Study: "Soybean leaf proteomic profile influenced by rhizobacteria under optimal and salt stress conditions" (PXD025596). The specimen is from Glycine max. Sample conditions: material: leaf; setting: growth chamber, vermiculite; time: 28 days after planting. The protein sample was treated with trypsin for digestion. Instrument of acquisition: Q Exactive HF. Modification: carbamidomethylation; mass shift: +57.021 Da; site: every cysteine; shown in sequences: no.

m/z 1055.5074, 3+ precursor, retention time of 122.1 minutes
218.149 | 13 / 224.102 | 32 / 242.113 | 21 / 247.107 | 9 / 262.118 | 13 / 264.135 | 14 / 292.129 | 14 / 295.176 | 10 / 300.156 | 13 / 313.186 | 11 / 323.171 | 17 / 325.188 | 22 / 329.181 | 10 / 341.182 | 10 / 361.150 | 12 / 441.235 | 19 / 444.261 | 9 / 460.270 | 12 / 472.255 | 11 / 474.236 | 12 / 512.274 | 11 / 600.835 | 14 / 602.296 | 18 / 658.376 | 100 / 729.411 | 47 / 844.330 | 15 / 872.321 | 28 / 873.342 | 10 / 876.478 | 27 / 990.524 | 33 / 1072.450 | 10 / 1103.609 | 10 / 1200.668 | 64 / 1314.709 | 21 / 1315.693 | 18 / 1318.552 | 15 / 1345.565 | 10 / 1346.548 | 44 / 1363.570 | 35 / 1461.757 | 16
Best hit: QYSLPQHECGYPGSVFNPLNFAPTLEAK
Estimated confidence: fairly high, 90%
Modifications: only the fixed ones
Matched intensity: 80%
Backbone bonds with an ion: 12 of 27
Fragment assignments: 218.149 is y2, 224.102 is int. PGS-H2O, 242.113 is int. PGS, 262.118 is int. FN, 264.135 is a2, 292.129 is b2, 325.188 is int. NPL, 329.181 is y3-H2O, 341.182 is int. PGSV, 361.150 is b3-H2O, 441.235 is int. PTLE, 460.270 is y4, 472.255 is int. FNPL, 474.236 is b4-H2O, 512.274 is int. PTLEA, 600.835 is y11^2+, 602.296 is int. PGSVFN, 658.376 is y6, 729.411 is y7, 876.478 is y8, 990.524 is y9, 1103.609 is y10, 1200.668 is y11, 1314.709 is y12, 1345.565 is b11-H2O, 1346.548 is b11-NH3, 1363.570 is b11, 1461.757 is y13